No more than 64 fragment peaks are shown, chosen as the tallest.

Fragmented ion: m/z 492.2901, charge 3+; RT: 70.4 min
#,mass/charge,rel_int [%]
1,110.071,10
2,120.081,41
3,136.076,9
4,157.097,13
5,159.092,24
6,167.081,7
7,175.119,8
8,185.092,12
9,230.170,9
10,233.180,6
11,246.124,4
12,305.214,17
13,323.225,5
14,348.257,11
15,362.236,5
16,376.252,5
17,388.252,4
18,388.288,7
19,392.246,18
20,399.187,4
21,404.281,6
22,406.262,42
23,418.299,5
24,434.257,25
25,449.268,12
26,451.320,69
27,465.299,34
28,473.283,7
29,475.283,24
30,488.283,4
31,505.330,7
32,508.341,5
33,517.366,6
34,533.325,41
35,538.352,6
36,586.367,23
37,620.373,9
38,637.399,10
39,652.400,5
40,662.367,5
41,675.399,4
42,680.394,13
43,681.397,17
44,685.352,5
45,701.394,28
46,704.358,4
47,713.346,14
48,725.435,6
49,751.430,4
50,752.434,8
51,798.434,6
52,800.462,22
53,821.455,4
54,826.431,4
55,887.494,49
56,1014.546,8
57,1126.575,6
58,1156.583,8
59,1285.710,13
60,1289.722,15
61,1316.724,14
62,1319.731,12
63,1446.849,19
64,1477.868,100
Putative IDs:
* (+304.21)-EVFASWK(+304.21), 99%
Mods: a TMTpro tag on the N-terminus and a TMTpro tag on K7
Calculated monoisotopic mass: 1473.8477 Da
Mass error: +0.5 ppm
Share of listed intensity explained: 33%
Source protein: RAS protein activator like 2 (Rasal2, A0A8I6ABU3)
Protein positions: 598-604
Protein's organism: Rattus norvegicus
Measured neutral mass: 1473.848 Da
Stretches of unproven order: none
Fragment ions: 120.081 (F immonium), 159.092 (W immonium), 305.214 (cleaved tag), 406.262 (a1), 434.257 (b1), 451.320 (y1), 505.330 (a2), 533.325 (b2), 620.373 (y2-17), 637.399 (y2), 652.400 (a3), 680.394 (b3), 751.430 (b4)

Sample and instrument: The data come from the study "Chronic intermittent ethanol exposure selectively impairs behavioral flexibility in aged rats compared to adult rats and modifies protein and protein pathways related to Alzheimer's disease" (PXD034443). The sample originates from Rattus norvegicus. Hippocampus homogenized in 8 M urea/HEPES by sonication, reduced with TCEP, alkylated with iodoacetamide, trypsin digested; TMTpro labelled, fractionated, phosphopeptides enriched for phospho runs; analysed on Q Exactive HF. Recorded for this sample: material: hippocampus; time: aged (70 weeks old at start); tmt mix: ethanol gavage and water gavage rats; fraction: 12. Peptides were produced with trypsin as the protease. Data were collected on Q Exactive HF.